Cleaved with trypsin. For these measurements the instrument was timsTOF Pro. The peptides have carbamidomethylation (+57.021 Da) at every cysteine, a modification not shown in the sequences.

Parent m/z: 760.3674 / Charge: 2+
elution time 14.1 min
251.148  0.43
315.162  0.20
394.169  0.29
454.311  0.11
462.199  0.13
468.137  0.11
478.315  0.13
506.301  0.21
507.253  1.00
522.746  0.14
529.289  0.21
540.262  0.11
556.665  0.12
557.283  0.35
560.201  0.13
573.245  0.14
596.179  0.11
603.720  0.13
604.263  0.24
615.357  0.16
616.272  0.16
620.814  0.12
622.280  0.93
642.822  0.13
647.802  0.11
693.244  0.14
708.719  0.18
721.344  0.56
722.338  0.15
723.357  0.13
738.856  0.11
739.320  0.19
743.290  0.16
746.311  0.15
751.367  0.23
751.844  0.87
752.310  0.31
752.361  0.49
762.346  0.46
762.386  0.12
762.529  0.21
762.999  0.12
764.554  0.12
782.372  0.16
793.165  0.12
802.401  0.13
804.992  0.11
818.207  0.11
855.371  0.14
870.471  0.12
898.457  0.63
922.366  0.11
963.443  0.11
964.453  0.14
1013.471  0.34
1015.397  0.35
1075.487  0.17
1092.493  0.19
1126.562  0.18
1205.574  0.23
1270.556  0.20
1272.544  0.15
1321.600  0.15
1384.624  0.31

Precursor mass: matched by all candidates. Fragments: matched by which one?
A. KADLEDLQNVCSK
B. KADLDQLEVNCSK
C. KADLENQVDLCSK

Best fit: C

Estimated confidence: 99%
Explained peaks: 394.17 is y3 +CSK; 507.25 is y4 +L; 622.28 is y5 +D; 721.34 is y6 +V; 963.44 is y8 +NQ; 1092.49 is y9 +E; 1205.57 is y10 +L; 315.16 is b3 +KAD; 557.28 is b5 +LE; 898.46 is b8 +NQV; 1013.47 is b9 +D; 1126.56 is b10 +L; 604.26 is y5-18; 540.26 is b5-17; 782.37 is b7-17; 529.29 is a5; 751.37 is p-18^2+; 751.84 is p-17^2+